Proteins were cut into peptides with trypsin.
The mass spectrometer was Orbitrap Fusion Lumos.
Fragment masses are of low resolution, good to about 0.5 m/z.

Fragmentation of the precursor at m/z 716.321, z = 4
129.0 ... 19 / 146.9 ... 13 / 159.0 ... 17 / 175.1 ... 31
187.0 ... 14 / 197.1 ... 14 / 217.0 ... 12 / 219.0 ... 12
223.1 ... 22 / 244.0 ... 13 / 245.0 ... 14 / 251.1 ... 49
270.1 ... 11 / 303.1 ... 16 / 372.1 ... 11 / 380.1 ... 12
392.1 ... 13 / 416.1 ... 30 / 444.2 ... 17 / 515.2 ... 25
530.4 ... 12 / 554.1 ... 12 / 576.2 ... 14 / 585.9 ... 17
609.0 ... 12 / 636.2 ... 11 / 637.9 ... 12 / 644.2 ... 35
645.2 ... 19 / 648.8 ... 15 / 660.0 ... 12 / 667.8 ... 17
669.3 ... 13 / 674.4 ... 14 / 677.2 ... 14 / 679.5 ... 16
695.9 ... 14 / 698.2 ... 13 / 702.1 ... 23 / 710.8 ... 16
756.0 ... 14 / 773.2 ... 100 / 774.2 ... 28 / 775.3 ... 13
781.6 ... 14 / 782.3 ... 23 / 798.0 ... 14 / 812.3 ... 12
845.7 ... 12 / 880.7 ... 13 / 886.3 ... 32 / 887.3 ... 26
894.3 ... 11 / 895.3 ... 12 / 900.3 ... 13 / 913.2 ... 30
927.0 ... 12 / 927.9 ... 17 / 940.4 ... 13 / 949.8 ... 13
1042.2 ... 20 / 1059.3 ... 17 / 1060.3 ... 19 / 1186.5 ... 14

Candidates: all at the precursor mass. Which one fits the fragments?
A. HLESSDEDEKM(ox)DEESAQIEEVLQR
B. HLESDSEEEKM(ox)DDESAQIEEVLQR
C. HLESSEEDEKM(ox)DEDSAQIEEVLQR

The answer is A. How many b and y ions does each candidate match? 19 for A, 16 for B and 15 for C.

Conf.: 99%
What each peak is:
y1: 175.1
b2: 251.1
y2: 303.1
b3: 380.1
y3: 416.1
y4: 515.2
b5: 554.1
b10²⁺: 585.9
y5: 644.2
y5 13C: 645.2
b6: 669.3
y6: 773.2
y6 13C: 774.2
b7: 798.0
b14²⁺: 845.7
y7: 886.3
b8-H2O: 895.3
b8: 913.2
b9: 1042.2